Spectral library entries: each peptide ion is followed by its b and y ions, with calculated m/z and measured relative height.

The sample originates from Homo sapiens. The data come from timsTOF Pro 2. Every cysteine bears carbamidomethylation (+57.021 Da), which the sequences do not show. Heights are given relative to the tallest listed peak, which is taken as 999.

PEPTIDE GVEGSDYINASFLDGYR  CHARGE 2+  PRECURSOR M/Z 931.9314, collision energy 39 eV
395.204 451 y3
510.231 816 y4
623.315 865 y5
708.284 634 b7
770.383 439 y6
821.368 317 b8
857.415 646 y7
928.452 366 y8
935.411 999 b9
1006.448 341 b10
1042.495 487 y9
1093.480 828 b11
1155.579 524 y10
1240.548 463 b12

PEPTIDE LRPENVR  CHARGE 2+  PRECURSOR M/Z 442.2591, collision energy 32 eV
270.192 714 b2
274.187 650 y2
388.230 547 y3
496.288 999 b4
517.273 309 y4
610.331 357 b5
614.326 452 y5
709.399 309 b6

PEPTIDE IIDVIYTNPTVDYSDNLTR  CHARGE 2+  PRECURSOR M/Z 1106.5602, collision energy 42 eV
342.202 999 b3
441.271 354 b4
554.355 531 b5
705.353 323 y6
717.418 603 b6
818.466 94 b7
868.416 572 y7
932.509 833 b8
983.443 593 y8
1183.559 406 y10
1229.678 198 b11
1280.612 94 y11
1394.655 312 y12
1495.702 270 y13

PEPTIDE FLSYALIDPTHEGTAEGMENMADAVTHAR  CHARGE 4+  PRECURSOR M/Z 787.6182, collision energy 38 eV
246.156 999 y2
261.160 921 b2
348.192 617 b3
383.215 695 y3
484.263 617 y4
511.255 287 b4
583.331 374 y5
607.783 764 y11^2+
654.368 434 y6
701.814 825 y13^2+
766.335 834 y14^2+
769.395 261 y7
808.460 730 b7
840.432 469 y8
901.933 643 b17^2+
945.409 365 y18^2+
971.473 182 y9
1085.516 226 y10
1112.989 565 y21^2+
1214.558 96 y11
1227.045 78 y23^2+
1319.105 521 y25^2+

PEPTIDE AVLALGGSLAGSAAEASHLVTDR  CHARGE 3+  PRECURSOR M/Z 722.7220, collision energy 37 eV
284.197 427 b3
290.146 420 y2
355.234 999 b4
370.706 659 y6^2+
391.194 130 y3
414.222 507 y7^2+
468.318 528 b5
490.262 442 y4
549.781 616 y10^2+
582.361 333 b7
585.299 847 y11^2+
603.346 311 y5
628.815 760 y12^2+
657.326 384 y13^2+
692.844 536 y14^2+
740.405 753 y6
749.386 268 y15^2+
792.902 369 y16^2+
821.413 442 y17^2+
827.437 731 y7
849.924 912 y18^2+
898.474 623 y8
906.466 420 y19^2+
941.984 587 y20^2+
1027.517 449 y9
1098.554 413 y10
1169.591 268 y11
1256.623 72 y12
1313.644 557 y13
1384.682 65 y14
1497.766 297 y15

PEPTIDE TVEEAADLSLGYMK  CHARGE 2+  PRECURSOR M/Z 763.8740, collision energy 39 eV
278.153 188 y2
330.166 999 b3
441.217 282 y3
459.209 507 b4
498.238 398 y4
530.246 463 b5
611.322 427 y5
698.354 572 y6
716.310 398 b7
811.438 138 y7
926.465 833 y8
997.502 355 y9
1068.539 652 y10
1197.582 72 y11
1326.625 261 y12
1425.693 376 y13